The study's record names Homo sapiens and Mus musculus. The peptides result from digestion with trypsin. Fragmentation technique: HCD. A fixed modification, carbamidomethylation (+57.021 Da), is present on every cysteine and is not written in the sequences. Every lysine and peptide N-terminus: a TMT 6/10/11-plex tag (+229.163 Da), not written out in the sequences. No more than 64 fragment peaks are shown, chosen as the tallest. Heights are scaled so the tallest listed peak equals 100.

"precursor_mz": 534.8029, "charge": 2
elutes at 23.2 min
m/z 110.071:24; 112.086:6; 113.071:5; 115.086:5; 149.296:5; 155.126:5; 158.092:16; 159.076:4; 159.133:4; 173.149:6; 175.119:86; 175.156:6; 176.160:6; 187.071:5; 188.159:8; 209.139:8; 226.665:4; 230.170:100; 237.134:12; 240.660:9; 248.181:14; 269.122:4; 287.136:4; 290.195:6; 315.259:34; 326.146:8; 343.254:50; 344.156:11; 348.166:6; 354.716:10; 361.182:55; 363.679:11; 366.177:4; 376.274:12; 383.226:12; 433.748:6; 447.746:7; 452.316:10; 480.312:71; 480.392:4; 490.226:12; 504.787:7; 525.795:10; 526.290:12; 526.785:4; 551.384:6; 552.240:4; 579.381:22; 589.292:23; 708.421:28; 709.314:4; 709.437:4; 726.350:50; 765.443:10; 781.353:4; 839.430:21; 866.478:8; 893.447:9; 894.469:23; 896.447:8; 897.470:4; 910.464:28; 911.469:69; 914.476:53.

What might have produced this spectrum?
* LHVEGER	confident

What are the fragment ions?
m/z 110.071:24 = immonium H; 112.086:6 = immonium R-NH3; 113.071:5 = unknown; 115.086:5 = unknown; 149.296:5 = unknown; 155.126:5 = unknown; 158.092:16 = y1-NH3+; 159.076:4 = internal EG-CO; 159.133:4 = unknown; 173.149:6 = unknown; 175.119:86 = y1+; 175.156:6 = unknown; 176.160:6 = unknown; 187.071:5 = internal EG; 188.159:8 = unknown; 209.139:8 = internal HV-CO; 226.665:4 = unknown; 230.170:100 = intact tag; 237.134:12 = internal HV; 240.660:9 = unknown; 248.181:14 = unknown; 269.122:4 = unknown; 287.136:4 = y2-NH3+; 290.195:6 = unknown; 315.259:34 = a1+; 326.146:8 = unknown; 343.254:50 = b1+; 344.156:11 = y3-NH3+; 348.166:6 = internal HVE-H2O; 354.716:10 = b4++; 361.182:55 = y3+; 363.679:11 = y6++; 366.177:4 = internal HVE; 376.274:12 = unknown; 383.226:12 = b5++; 433.748:6 = unknown; 447.746:7 = b6++; 452.316:10 = a2+; 480.312:71 = b2+; 480.392:4 = unknown; 490.226:12 = y4+; 504.787:7 = unknown; 525.795:10 = precursor-H2O++; 526.290:12 = precursor-NH3++; 526.785:4 = unknown; 551.384:6 = a3+; 552.240:4 = unknown; 579.381:22 = b3+; 589.292:23 = y5+; 708.421:28 = b4+; 709.314:4 = unknown; 709.437:4 = unknown; 726.350:50 = y6+; 765.443:10 = b5+; 781.353:4 = unknown; 839.430:21 = unknown; 866.478:8 = unknown; 893.447:9 = unknown; 894.469:23 = unknown; 896.447:8 = unknown; 897.470:4 = unknown; 910.464:28 = unknown; 911.469:69 = unknown; 914.476:53 = unknown.

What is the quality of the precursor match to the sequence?
m/z (calc) = 534.8036; error = -1.3 ppm.

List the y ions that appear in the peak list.
y1, y3, y4, y5 and y6.